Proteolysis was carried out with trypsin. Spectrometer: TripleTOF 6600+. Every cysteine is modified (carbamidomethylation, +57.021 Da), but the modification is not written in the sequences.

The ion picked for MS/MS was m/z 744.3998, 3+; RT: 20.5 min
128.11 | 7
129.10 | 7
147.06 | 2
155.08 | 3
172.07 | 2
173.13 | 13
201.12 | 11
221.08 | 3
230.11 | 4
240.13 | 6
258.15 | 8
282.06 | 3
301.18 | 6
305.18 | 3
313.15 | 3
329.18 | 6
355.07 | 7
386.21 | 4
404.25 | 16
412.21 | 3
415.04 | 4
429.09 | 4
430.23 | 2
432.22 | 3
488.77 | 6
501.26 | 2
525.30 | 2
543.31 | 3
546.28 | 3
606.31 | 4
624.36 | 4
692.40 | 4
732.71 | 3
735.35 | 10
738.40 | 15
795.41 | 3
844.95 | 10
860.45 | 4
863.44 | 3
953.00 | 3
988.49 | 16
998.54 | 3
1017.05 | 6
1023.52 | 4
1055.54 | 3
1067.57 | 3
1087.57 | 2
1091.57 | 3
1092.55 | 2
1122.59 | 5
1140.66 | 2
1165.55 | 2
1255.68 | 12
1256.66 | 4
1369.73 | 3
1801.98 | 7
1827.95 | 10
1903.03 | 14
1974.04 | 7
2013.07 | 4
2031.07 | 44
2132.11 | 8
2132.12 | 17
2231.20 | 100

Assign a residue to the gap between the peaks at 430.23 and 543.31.
The distance between the peaks is 113.08, which fits the residue mass of leucine or isoleucine (L/I), 113.08.

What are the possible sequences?
* VTGATIVNRVEDLKESDVGTK 0.99

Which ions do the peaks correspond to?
{"305.18": "y(3)", "404.25": "y(4)", "606.31": "y(6)", "735.35": "y(7)", "863.44": "y(8)", "432.22": "y(8)++", "488.77": "y(9)++", "1091.57": "y(10)", "546.28": "y(10)++", "738.40": "y(13)++", "795.41": "y(14)++", "844.95": "y(15)++", "1801.98": "y(16)", "1903.03": "y(17)", "1974.04": "y(18)", "2031.07": "y(19)", "2132.12": "y(20)", "201.12": "b(2)", "258.15": "b(3)", "329.18": "b(4)", "430.23": "b(5)", "543.31": "b(6)", "1255.68": "b(12)", "1827.95": "b(17)", "129.10": "y(1)-H2O", "501.26": "y(5)-H2O", "2013.07": "y(19)-H2O", "240.13": "b(3)-H2O", "412.21": "b(5)-H2O", "525.30": "b(6)-H2O", "624.36": "b(7)-H2O", "173.13": "a(2)", "2231.20": "precursor", "230.11": "TGA internal"}

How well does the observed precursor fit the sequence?
We calculate m/z 744.4008, so the error is -1.3 ppm.

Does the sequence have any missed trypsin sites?
2: after R9 and K14.

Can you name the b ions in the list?
b2, b3, b4, b5, b6, b12 and b17.